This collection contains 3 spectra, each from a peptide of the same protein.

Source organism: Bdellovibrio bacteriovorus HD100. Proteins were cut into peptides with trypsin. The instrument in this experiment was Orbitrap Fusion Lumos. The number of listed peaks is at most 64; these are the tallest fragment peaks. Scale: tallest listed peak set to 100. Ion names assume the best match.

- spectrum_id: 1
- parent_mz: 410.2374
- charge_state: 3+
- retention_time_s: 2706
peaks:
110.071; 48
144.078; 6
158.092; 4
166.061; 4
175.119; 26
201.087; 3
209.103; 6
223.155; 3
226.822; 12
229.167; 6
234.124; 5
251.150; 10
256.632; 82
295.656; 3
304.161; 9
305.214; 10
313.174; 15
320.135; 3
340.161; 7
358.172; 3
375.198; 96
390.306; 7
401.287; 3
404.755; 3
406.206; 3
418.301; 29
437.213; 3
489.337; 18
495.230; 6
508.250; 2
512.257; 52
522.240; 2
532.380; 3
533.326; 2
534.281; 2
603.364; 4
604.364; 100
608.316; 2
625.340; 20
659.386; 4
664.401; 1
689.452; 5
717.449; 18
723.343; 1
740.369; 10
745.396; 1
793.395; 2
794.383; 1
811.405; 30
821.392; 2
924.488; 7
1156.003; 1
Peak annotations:
  175.119 y1
  304.161 y2
  375.198 y3
  512.257 y4
  256.632 y4²⁺
  625.340 y5
  313.174 y5²⁺
  740.369 y6
  811.405 y7
  406.206 y7²⁺
  418.301 b1
  489.337 b2
  604.364 b3
  717.449 b4
  158.092 y1-NH3
  358.172 y3-NH3
  495.230 y4-NH3
  608.316 y5-NH3
  723.343 y6-NH3
  793.395 y7-H2O
  794.383 y7-NH3
  390.306 a1
  689.452 a4
  201.087 internal AE
  209.103 internal HA
  223.155 internal LH-CO
  251.150 internal LH
  437.213 internal ADLH
  110.071 Imm-H
  305.214 whole tag
ID: [TMTpro]-LADLHAER
Conf.: 99%
Alternatives: none close

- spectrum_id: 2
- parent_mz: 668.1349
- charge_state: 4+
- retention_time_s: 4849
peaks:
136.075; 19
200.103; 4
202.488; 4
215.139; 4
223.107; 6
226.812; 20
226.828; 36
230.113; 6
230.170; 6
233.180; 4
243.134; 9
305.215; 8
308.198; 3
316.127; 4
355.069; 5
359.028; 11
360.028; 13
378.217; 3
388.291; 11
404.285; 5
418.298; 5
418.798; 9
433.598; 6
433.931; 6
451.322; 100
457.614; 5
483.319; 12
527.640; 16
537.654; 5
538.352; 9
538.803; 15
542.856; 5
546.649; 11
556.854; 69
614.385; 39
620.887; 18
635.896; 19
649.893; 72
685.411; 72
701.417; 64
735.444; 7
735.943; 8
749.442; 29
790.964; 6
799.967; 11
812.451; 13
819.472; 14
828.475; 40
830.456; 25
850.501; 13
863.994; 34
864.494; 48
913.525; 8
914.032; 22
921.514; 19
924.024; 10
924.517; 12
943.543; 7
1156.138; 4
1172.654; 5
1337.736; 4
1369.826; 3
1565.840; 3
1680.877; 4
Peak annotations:
  451.322 y1
  614.385 y2
  701.417 y3
  830.456 y4
  943.543 y5
  1172.654 y8
  404.285 b1
  418.798 b2²⁺
  483.319 b3²⁺
  556.854 b4²⁺
  649.893 b5²⁺
  1369.826 b6
  685.411 b6²⁺
  749.442 b7²⁺
  799.967 b8²⁺
  828.475 b9²⁺
  863.994 b10²⁺
  812.451 y4-H2O
  790.964 b8-H2O²⁺
  819.472 b9-H2O²⁺
  200.103 internal AQ
  215.139 internal LE-CO
  230.113 internal QT
  243.134 internal LE
  136.075 Imm-Y
  305.215 whole tag
  864.494 b10²⁺ 13C
ID: [TMTpro]-VK[TMTpro]EFWAQTGALESYK[TMTpro]
Conf.: 99%
Alternatives: none close

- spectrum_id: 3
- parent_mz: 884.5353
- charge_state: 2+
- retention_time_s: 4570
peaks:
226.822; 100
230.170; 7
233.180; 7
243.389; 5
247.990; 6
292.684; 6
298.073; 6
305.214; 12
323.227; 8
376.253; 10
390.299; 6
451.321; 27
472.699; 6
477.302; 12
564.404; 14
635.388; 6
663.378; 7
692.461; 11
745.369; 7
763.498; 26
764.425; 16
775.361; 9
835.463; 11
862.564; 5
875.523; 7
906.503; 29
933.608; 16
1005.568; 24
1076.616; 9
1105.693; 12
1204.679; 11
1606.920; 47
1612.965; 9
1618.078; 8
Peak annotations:
  451.321 y1
  564.404 y2
  692.461 y3
  763.498 y4
  862.564 y5
  933.608 y6
  1105.693 y8
  376.253 b1
  477.302 b2
  663.378 b3
  764.425 b4
  835.463 b5
  906.503 b6
  1005.568 b7
  1076.616 b8
  1204.679 b9
  635.388 a3
  875.523 precursor-H2O²⁺
  305.214 whole tag
ID: [TMTpro]-ATWTAAVAQIK[TMTpro]
Conf.: 99%
Alternatives: none close

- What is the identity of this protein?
  Adventurous gliding motility protein U (Bd2374, Q6MKL4).

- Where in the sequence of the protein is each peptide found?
  LADLHAER (55-62), VKEFWAQTGALESYK (873-887), ATWTAAVAQIK (917-927).

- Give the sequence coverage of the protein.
  Of 996 residues, they cover 34 (3%).